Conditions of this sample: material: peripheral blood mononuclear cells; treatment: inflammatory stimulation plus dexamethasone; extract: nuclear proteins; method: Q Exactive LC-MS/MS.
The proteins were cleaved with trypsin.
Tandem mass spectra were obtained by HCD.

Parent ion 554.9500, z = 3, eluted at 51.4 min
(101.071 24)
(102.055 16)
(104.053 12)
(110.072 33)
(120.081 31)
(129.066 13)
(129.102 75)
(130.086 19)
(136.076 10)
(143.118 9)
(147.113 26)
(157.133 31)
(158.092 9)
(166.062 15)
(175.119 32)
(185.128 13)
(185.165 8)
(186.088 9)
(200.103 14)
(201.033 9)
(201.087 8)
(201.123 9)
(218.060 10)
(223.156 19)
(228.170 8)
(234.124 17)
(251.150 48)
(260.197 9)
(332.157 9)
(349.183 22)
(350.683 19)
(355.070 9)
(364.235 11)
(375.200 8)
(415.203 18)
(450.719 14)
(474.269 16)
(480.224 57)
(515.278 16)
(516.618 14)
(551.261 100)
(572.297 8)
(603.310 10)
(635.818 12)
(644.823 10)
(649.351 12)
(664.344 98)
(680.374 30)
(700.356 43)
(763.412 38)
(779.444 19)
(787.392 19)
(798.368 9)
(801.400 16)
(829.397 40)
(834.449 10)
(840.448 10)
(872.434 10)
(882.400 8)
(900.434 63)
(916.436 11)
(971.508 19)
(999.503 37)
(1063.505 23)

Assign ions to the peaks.
y1 = 175.119 | y3 = 349.183 | y4 = 480.224 | y5 = 551.261 | y6 = 664.344 | y7 = 763.412 | y8 = 834.449 | b4 = 515.278 | b5 = 572.297 | b6 = 700.356 | b6++ = 350.683 | b7 = 829.397 | b7++ = 415.203 | b8 = 900.434 | b8++ = 450.719 | b9 = 999.503 | y1-NH3 = 158.092 | y3-NH3 = 332.157 | b2-NH3++ = 120.081 | a7 = 801.400 | a9 = 971.508 | int LA-CO = 157.133 | int LA = 185.128 | int QG = 186.088 | int EA = 201.087 | imm(Q) = 101.071 | imm(E) = 102.055 | imm(M) = 104.053

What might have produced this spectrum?
VRMQGQEAVLAMSSR (prob. 99%)

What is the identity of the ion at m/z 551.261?
Assignment for m/z 551.261: y5, i.e. the last 5 residues (AMSSR), charge 1+.

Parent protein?
Splicing factor 3B subunit 3 (SF3B3, Q15393), residues 704 to 718.